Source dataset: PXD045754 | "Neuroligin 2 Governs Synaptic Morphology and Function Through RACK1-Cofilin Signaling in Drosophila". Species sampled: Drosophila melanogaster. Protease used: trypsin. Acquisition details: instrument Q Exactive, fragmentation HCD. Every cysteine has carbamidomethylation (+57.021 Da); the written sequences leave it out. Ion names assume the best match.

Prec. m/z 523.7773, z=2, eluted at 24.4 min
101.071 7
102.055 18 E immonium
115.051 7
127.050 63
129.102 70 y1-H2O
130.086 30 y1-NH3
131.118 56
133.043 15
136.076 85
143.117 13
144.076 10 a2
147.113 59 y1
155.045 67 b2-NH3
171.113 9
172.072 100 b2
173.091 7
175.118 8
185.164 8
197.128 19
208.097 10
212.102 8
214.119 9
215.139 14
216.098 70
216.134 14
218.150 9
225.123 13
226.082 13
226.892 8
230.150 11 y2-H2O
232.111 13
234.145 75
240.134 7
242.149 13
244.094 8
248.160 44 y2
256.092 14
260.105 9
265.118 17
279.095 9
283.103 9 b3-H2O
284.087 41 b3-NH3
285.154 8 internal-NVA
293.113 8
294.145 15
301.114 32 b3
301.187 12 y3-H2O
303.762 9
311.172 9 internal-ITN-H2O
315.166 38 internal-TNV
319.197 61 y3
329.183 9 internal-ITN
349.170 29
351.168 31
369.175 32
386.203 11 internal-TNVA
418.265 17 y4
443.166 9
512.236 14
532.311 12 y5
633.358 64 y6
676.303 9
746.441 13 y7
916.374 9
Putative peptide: GNEITNVATK (confident)
Elemental formula: C43H75N13O17
Precursor error: -0.3 ppm
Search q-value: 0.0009
Observed mass: 1045.540 Da
Stretches of unproven order: G1-N2